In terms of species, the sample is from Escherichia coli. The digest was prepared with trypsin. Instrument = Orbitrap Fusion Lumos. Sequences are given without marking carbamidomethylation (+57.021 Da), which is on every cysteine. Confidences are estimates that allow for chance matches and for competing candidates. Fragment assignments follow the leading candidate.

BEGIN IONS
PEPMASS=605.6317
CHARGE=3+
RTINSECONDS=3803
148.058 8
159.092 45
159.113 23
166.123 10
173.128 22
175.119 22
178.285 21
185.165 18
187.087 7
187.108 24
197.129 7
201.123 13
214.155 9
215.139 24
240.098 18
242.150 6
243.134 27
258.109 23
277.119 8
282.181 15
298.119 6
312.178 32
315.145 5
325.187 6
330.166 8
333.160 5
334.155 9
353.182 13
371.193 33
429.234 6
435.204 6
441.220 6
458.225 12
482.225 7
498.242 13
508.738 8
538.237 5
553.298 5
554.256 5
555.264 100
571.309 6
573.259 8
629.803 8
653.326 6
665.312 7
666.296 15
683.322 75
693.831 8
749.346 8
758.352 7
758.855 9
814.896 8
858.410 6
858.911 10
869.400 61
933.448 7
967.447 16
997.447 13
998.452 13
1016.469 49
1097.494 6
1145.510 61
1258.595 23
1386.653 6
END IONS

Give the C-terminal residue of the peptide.
R = arginine.

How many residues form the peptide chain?
15 residues long.

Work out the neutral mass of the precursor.
Result 1813.873 Da; calc: (m/z − 1.00728) × 3.

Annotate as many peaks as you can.
mz,ion
175.119,y1 +R
312.178,y2 +H
441.220,y3 +E
498.242,y4 +G
555.264,y5 +G
683.322,y6 +Q
869.400,y7 +W
435.204,y7²⁺
1016.469,y8 +F
508.738,y8²⁺
1145.510,y9 +E
573.259,y9²⁺
1258.595,y10 +I
629.803,y10²⁺
1386.653,y11 +Q
693.831,y11²⁺
758.352,y12²⁺ +E
814.896,y13²⁺ +L
858.410,y14²⁺ +S
187.108,b2 +VS
429.234,b4 +LE
538.237,y5-NH3
665.312,y6-H2O
666.296,y6-NH3
333.160,y6-H2O²⁺
998.452,y8-H2O
749.346,y12-H2O²⁺
282.181,b3-H2O
159.113,a2
173.128,SL-CO internal
201.123,SL internal
214.155,QI-CO internal
215.139,LE-CO internal
240.098,EQ-H2O internal
242.150,QI internal
243.134,LE internal
258.109,EQ internal
277.119,EF internal
315.145,WQ internal
330.166,SLE internal
334.155,FW internal
353.182,LEQ-H2O internal
371.193,LEQ internal
458.225,SLEQ internal
159.092,imm. W
758.855,y12²⁺+i
858.911,y14²⁺+i

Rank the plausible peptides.
VSLEQIEFWQGGEHR 99%

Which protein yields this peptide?
Pyridoxine/pyridoxamine 5'-phosphate oxidase (pdxH, Q8X647), residues 183 to 197.

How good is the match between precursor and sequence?
The theoretical m/z is 605.6322, which gives an error of -0.8 ppm.

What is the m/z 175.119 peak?
The peak at m/z 175.119 comes from y1, that is, the last residue (R), charge 1+.